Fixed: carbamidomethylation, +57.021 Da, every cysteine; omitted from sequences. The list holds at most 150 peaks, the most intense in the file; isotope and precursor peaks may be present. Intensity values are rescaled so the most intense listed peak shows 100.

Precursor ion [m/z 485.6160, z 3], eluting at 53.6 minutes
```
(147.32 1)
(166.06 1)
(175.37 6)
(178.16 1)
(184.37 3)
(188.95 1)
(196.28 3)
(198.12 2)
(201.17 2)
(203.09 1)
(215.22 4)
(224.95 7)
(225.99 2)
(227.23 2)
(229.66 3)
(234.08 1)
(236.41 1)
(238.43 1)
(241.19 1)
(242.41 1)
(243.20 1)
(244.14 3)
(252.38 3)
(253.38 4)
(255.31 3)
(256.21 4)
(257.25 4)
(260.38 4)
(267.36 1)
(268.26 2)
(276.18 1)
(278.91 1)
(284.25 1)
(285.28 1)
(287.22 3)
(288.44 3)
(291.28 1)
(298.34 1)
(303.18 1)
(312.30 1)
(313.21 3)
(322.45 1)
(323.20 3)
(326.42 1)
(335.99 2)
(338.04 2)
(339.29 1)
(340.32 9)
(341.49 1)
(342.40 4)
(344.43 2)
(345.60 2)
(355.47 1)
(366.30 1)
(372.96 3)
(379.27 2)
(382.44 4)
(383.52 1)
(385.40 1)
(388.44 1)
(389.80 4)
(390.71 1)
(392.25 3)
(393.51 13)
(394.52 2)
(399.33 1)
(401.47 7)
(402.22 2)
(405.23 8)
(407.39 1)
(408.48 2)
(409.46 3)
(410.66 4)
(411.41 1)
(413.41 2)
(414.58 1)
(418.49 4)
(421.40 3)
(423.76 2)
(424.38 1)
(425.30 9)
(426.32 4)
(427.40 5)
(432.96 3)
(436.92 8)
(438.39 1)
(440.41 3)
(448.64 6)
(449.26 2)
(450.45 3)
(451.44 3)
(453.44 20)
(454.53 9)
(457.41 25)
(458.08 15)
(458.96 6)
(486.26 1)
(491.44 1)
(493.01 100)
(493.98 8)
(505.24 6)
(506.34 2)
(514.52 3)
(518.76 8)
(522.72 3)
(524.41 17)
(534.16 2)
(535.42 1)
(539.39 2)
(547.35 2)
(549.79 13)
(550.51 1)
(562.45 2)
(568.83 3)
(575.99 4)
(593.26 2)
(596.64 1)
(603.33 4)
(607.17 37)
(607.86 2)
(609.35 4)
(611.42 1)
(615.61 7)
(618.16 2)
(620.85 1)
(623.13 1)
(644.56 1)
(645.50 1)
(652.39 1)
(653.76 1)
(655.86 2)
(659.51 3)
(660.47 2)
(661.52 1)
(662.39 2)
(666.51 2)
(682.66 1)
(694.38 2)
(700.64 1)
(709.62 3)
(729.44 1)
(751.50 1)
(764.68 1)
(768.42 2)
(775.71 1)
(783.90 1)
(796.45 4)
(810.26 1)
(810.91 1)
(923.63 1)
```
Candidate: ELDLAQDRIIIR
ID confidence: 0.99
Could also be: nothing close
Mods: none
Taxon: Sus scrofa
Order taken from the database: E1-L2, Q6-R8, I9-R12
Ion assignments:
y4: 514.52
y7(2+): 457.41
y8(2+): 493.01
y9(2+): 549.79
y10(2+): 607.17
b3-18: 340.32
b5-18: 524.41
y6(2+) or b7(2+): 393.51

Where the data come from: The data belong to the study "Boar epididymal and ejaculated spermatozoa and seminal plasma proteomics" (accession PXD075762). The material is from Sus scrofa domesticus. SDS protein extraction, SDS-PAGE (4-20%) cut into 20 bands, in-gel digestion, C18 zip-tip cleanup; nanoLC (PepMap C18 50 cm, 90 min gradient) on LTQ Orbitrap Velos, positive DDA top-20 CID. Sample details: strain: Pietrain; material: epididymal spermatozoa; health: mature fertile; fraction: gel band 19; extract: SDS extraction, SDS-PAGE in-gel tryptic digest. Digestion enzyme: trypsin. MS instrument: LTQ Orbitrap Velos | fragmentation: CID. The fragment scans are low resolution (about ±0.5 m/z).